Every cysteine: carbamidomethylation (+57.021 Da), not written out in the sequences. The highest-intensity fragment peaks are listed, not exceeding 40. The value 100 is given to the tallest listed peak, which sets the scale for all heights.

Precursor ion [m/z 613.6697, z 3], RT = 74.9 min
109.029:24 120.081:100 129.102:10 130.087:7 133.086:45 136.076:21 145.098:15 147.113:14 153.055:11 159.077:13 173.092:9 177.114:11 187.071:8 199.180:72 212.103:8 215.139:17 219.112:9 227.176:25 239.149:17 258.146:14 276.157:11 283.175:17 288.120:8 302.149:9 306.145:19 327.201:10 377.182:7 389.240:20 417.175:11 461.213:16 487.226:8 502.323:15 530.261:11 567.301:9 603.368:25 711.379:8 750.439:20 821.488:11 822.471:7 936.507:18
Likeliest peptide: IITGFAGATADAFTLLEK
Assignment confidence: 98%
Elemental formula: C85H135N19O26; Monoisotopic mass: 1837.9826 Da; Mass error: +2.6 ppm; Intensity explained: 66%; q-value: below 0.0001; Order not shown by the fragments: T3-A10
What each peak is: 120.081 is F immonium, 129.102 is y1-H2O, 130.087 is y1-NH3, 145.098 is int(AT-CO), 147.113 is y1, 159.077 is int(TG), 173.092 is int(AT), 187.071 is int(AD), 199.180 is a2, 215.139 is int(IT), 219.112 is int(FA), 227.176 is b2, 258.146 is y2-H2O, 276.157 is y2, 288.120 is int(TAD), 306.145 is int(TGF), 377.182 is int(TGFA), 389.240 is y3, 502.323 is y4, 603.368 is y5, 750.439 is y6, 821.488 is y7, 936.507 is y8

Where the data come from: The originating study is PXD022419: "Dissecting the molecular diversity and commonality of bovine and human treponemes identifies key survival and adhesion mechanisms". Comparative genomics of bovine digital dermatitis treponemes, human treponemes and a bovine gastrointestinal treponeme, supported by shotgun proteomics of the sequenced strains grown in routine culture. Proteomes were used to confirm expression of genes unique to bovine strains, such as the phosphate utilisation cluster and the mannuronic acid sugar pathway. Sample conditions: material: cell pellet. The sample was digested using trypsin. Instrument for these spectra: Q Exactive.